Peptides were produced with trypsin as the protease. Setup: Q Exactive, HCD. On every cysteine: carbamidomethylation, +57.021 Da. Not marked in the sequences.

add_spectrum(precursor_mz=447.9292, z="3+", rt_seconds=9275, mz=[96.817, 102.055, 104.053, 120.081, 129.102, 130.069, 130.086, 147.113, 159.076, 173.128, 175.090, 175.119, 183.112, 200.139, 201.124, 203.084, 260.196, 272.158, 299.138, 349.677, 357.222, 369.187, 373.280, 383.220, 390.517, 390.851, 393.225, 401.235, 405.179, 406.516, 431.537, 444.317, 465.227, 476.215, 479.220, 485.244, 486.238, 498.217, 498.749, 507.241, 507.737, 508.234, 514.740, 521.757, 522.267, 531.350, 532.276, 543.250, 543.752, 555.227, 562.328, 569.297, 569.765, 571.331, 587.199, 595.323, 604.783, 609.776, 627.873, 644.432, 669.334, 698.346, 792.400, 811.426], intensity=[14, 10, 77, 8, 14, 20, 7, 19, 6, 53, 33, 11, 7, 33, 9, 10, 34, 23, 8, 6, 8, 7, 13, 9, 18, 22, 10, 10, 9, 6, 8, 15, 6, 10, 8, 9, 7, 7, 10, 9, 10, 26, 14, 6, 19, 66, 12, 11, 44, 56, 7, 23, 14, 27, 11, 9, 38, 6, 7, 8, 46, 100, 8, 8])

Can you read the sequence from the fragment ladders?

The precursor has m/z 447.9292 and charge 3+, which gives a neutral mass of 1340.766 Da.

From a start of water plus a proton (19.018), the y ions read from the C-terminal end:
y1 147.113: +128.095 = K
y2 260.196: +113.083 = L/I
y3 373.280: +113.084 = L/I
y4 444.317: +71.037 = A
y5 531.350: +87.033 = S
y6 644.432: +113.082 = L/I
From the end of the y ladder to the whole peptide (MH+): 697.34 = residues left unassigned

Beginning at a proton (1.007), read the b ions from the N-terminus:
b2 201.124: +200.117 = perhaps L/I + S, or T + V (order unknown)
b3 357.222: +156.098 = R
b5 569.297: +212.075 = perhaps D + P (order unknown)
b6 698.346: +129.049 = E
b7 811.426: +113.080 = L/I

Reading, N- to C-terminus: [200.117 Da]R[212.075 Da]ELSALLK (unresolved stretches are given as masses). I and L are not distinguished.

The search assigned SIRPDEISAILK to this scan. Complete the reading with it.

The gap of 200.117 is SI, calculated 200.116.
The gap of 212.075 is PD, calculated 212.080.
The whole peptide comes to 1340.766 Da, against 1340.766 measured.

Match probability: 99%
Peak identities: 147.11 y1 | 260.20 y2 | 373.28 y3 | 444.32 y4 | 531.35 y5 | 644.43 y6 | 571.33 y10 2+ | 627.87 y11 2+ | 201.12 b2 | 357.22 b3 | 569.30 b5 | 698.35 b6 | 349.68 b6 2+ | 811.43 b7 | 129.10 y1-H2O | 130.09 y1-NH3 | 562.33 y10-H2O 2+ | 183.11 b2-H2O | 173.13 a2 | 272.16 int ISA | 369.19 int RPD | 102.06 immonium E